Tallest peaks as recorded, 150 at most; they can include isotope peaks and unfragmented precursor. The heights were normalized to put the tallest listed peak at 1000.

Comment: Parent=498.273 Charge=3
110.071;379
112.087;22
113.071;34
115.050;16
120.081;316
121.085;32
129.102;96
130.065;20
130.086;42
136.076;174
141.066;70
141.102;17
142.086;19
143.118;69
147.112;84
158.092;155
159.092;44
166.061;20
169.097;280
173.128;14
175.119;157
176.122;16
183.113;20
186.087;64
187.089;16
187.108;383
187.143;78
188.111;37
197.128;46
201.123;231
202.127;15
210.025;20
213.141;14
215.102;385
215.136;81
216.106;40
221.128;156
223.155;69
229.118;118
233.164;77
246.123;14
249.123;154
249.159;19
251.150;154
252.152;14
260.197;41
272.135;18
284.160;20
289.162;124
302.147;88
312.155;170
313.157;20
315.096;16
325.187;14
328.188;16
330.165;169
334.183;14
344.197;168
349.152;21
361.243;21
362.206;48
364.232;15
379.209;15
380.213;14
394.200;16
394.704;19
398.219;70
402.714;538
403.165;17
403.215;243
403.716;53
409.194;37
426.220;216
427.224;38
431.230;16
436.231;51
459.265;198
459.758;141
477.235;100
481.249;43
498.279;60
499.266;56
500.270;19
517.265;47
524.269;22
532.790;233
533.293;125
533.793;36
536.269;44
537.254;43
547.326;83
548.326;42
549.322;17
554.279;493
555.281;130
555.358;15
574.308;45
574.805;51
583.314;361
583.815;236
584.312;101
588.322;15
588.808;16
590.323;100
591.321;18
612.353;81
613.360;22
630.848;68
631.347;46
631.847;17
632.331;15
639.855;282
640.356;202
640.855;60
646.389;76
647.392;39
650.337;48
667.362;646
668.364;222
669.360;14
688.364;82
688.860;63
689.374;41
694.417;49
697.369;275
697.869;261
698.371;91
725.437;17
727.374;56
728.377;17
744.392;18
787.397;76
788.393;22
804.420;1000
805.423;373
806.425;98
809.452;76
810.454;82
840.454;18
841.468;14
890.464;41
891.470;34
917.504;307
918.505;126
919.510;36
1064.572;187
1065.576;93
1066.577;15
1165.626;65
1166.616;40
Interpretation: VN(+0.98)LTFIHLQHNR, 99%
PTMs: deamidation on N2
Elemental formula: C67H105N21O18
Monoisotopic mass: 1491.7946 Da
Bonds covered: 11 of 11
Protein match: Lumican (LUM, P51884)
Location: 159-170
Taxon: Homo sapiens
Neutral mass: 1491.797 Da
Order taken from the database: none
Peak assignments:
110.071: H immonium
112.087: R-NH3 immonium
120.081: F immonium
121.085: F immonium isotope
158.092: y1-NH3
175.119: y1
176.122: y1 isotope
187.108: a2
187.143: internal LT-CO
188.111: a2 isotope
197.128: internal LT-H2O
201.123: internal N(+0.98)L-CO
202.127: internal N(+0.98)L-CO isotope
215.102: b2
215.136: internal LT
216.106: b2 isotope
221.128: internal TF-CO
223.155: internal IH-CO
229.118: internal N(+0.98)L
249.123: internal TF
251.150: internal IH
252.152: internal IH isotope
272.135: y2-NH3
289.162: y2
312.155: internal N(+0.98)LT-H2O
313.157: internal N(+0.98)LT-H2O isotope
328.188: b3
330.165: internal N(+0.98)LT
334.183: y5 2+
344.197: internal LTF-H2O
362.206: internal LTF
364.232: internal IHL
379.209: internal HLQ
394.200: y6-NH3 2+
398.219: internal FIH
402.714: y6 2+
403.215: y6 2+ isotope
403.716: y6 2+ 2nd isotope
409.194: y3-NH3
426.220: y3
427.224: y3 isotope
477.235: internal N(+0.98)LTF
499.266: internal TFIH
500.270: internal TFIH isotope
532.790: y8 2+
533.293: y8 2+ isotope
533.793: y8 2+ 2nd isotope
536.269: y4-H2O
537.254: y4-NH3
554.279: y4
555.281: y4 isotope
574.308: y9-H2O 2+
574.805: y9-NH3 2+
583.314: y9 2+
583.815: y9 2+ isotope
584.312: y9 2+ 2nd isotope
630.848: y10-H2O 2+
631.347: y10-H2O 2+ isotope
631.847: y10-H2O 2+ 2nd isotope
639.855: y10 2+
640.356: y10 2+ isotope
640.855: y10 2+ 2nd isotope
650.337: y5-NH3
667.362: y5
668.364: y5 isotope
688.364: y11-H2O 2+
688.860: y11-H2O 2+ isotope
697.369: y11 2+
697.869: y11 2+ isotope
698.371: y11 2+ 2nd isotope
787.397: y6-NH3
788.393: y6-NH3 isotope
804.420: y6
805.423: y6 isotope
806.425: y6 2nd isotope
917.504: y7
918.505: y7 isotope
919.510: y7 2nd isotope
1064.572: y8
1065.576: y8 isotope
1066.577: y8 2nd isotope
1165.626: y9

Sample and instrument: In terms of species, the sample is from Homo sapiens. Recorded for this sample: material: lung tissue; clinical group: adjacent non-malignant lung tissue; method: nanoLC-MS/MS, Q Exactive Plus, data-dependent, label-free. Dissociation method: HCD.